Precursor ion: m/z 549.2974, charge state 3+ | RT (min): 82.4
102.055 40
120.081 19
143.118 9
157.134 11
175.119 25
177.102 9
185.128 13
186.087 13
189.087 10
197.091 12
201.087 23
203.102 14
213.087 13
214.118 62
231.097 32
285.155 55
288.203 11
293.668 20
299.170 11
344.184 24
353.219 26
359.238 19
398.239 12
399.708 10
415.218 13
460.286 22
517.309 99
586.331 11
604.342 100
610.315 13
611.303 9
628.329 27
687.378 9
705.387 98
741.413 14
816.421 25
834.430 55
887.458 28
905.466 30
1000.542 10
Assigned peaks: 102.055 immonium E | 157.134 int. AI-28 | 175.119 y1 | 185.128 int. AI | 186.087 int. NA | 189.087 int. TS | 197.091 b2-17 | 201.087 int. AE | 203.102 int. TE-28 | 213.087 int. TE-18 | 214.118 b2 | 231.097 int. TE | 285.155 b3 | 288.203 y2 | 293.668 y6-18^2 | 299.170 int. NAI | 344.184 int. ITE | 359.238 y3 | 398.239 b4 | 415.218 int. AITE | 460.286 y4 | 517.309 y5 | 586.331 y6-18 | 604.342 y6 | 610.315 b6-18 | 611.303 b6-17 | 628.329 b6 | 687.378 y7-18 | 705.387 y7 | 741.413 b7 | 816.421 y8-18 | 834.430 y8 | 887.458 y9-18 | 905.466 y9 | 1000.542 y10-18
Ranking:
1. VNAITELAETSGTALR: very strong, 99%
PTMs: none | Chemical formula: C69H120N20O26 | Share of listed intensity explained: 93% | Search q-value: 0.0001 | Observed mass: 1644.870 Da | Order taken from the database: V1-N2, T5-E6

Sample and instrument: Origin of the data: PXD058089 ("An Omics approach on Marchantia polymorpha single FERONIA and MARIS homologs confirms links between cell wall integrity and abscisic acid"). The biological material was derived from Marchantia polymorpha. Recorded for this sample: run type: fraction series; material: thallus with rhizoids; pooled conditions: Tak-1, Tak-2, Mpfer-1, Mpmri-1; extract: strong cation exchange fractionation; fraction: SCX fraction 7. The peptides come from proteins digested with trypsin. Measured on Q Exactive Plus (HCD).